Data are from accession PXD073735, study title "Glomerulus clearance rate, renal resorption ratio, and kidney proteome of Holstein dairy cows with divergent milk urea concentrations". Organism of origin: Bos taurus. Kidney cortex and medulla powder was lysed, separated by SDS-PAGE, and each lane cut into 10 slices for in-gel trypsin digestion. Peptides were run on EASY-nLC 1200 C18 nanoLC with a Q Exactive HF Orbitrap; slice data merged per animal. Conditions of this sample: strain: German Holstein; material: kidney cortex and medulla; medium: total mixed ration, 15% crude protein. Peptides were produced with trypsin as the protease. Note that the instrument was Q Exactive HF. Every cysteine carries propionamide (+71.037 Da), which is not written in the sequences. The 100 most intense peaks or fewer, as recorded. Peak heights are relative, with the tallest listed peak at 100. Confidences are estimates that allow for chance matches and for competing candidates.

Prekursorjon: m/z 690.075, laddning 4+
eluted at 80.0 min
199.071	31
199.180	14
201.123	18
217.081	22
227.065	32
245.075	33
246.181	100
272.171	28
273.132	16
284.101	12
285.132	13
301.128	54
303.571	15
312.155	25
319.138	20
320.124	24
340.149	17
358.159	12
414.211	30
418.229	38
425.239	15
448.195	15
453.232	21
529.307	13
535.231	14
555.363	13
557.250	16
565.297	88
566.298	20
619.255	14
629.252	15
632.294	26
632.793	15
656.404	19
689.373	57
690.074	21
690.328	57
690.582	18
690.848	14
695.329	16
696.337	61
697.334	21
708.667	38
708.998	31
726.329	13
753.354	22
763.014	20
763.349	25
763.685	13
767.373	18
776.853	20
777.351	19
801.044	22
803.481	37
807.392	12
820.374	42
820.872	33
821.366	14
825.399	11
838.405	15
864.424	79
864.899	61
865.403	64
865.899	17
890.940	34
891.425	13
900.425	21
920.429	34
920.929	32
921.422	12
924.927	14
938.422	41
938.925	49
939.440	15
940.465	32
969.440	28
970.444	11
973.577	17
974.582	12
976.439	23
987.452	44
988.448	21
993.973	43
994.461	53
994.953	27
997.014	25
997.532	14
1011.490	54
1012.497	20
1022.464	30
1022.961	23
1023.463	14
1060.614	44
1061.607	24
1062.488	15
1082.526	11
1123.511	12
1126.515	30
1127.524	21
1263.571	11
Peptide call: EDILYHFSLSTSTHDFPAMFGDVK
Probability correct: 99%
PTMs: none; Chemical formula: C126H181N29O39S; Calculated mass: 2756.2792 Da; Bonds covered: 18 of 23; Taxon: Bos taurus; Observed mass: 2756.271 Da
Assigned peaks:
  201.123 int. SL
  217.081 a2
  227.065 b2-H2O
  245.075 b2
  246.181 y2
  273.132 int. YH-CO
  285.132 int. HF
  301.128 int. YH
  320.124 int. FGD
  340.149 b3-H2O
  358.159 b3
  414.211 int. LYH
  418.229 y4
  448.195 int. YHF
  453.232 b4-H2O
  535.231 int. YHFS
  565.297 y5
  566.298 y5+i
  619.255 int. PAMFGD
  632.294 y11^2
  632.793 y11^2+i
  690.074 parent^4
  690.328 parent^4+i
  690.582 parent^4+2i
  696.337 y6
  697.334 y6+i
  708.667 y19^3
  708.998 y19^3+i
  726.329 y13^2
  753.354 b6-H2O
  763.014 y20^3
  763.349 y20^3+i
  763.685 y20^3+2i
  767.373 y7
  776.853 y14^2
  777.351 y14^2+i
  807.392 b14-H2O^2
  820.374 y15^2
  820.872 y15^2+i
  821.366 y15^2+2i
  838.405 y22^3
  864.424 y8
  864.899 b15-H2O^2
  865.403 b15-H2O^2+i
  865.899 b15-H2O^2+2i
  900.425 b7-H2O
  920.429 y17^2
  920.929 y17^2+i
  921.422 y17^2+2i
  938.422 b16-H2O^2
  938.925 b16-H2O^2+i
  987.452 b8-H2O
  988.448 b8-H2O+i
  993.973 y18^2
  994.461 y9-NH3
  1011.490 y9
  1012.497 y9+i
  1022.464 b18-H2O^2
  1022.961 b18-H2O^2+i
  1023.463 b18-H2O^2+2i
  1062.488 y19^2
  1126.515 y10
  1127.524 y10+i
  1263.571 y11